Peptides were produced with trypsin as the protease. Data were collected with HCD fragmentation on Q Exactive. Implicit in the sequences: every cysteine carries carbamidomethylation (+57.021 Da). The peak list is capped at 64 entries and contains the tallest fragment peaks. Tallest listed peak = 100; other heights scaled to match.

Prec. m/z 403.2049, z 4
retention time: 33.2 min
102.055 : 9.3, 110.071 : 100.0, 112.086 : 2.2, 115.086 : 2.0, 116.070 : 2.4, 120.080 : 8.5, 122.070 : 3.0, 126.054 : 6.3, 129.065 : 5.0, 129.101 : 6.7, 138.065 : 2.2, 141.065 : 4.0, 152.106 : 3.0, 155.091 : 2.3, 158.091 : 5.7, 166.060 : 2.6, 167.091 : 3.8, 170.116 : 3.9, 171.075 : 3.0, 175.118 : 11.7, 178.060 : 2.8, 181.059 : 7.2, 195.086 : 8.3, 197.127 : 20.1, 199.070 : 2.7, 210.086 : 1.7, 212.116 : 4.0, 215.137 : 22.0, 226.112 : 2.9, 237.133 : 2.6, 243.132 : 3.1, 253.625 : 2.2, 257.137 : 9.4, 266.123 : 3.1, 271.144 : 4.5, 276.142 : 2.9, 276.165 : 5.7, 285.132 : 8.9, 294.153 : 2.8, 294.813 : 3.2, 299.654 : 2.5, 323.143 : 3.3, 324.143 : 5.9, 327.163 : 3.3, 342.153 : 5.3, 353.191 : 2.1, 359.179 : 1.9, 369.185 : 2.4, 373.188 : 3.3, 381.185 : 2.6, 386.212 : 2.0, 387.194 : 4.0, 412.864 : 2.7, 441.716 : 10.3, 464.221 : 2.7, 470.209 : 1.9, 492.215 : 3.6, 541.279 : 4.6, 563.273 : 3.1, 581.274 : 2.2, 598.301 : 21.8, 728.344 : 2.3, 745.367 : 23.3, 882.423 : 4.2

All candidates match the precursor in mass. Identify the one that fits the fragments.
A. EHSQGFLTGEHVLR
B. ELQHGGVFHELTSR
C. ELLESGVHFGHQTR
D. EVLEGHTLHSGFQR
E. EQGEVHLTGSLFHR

C: ELLESGVHFGHQTR. The matched b and y ions number 1 for A, 2 for B, 13 for C, 1 for D and 1 for E.

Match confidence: 99%
What each peak is: {"y1": 175.12, "y2": 276.17, "y4": 541.28, "y4++": 271.14, "y5": 598.30, "y5++": 299.65, "y6": 745.37, "y6++": 373.19, "y7": 882.42, "y7++": 441.72, "y7+++": 294.81, "y10++": 563.27, "b2": 243.13, "y1-NH3": 158.09, "y3-H2O": 386.21, "y3-NH3": 387.19, "y5-NH3": 581.27, "y6-NH3": 728.34, "a1": 102.06, "a2": 215.14, "int GH-CO": 167.09, "int GH": 195.09, "int VH": 237.13, "int HF-CO": 257.14, "int HQ": 266.12, "int HF": 285.13, "int GVH": 294.15, "int GHQ": 323.14, "int HFG": 342.15, "int SGVH": 381.19, "int FGHQ": 470.21, "imm. H": 110.07, "imm. R-NH3": 112.09, "imm. F": 120.08}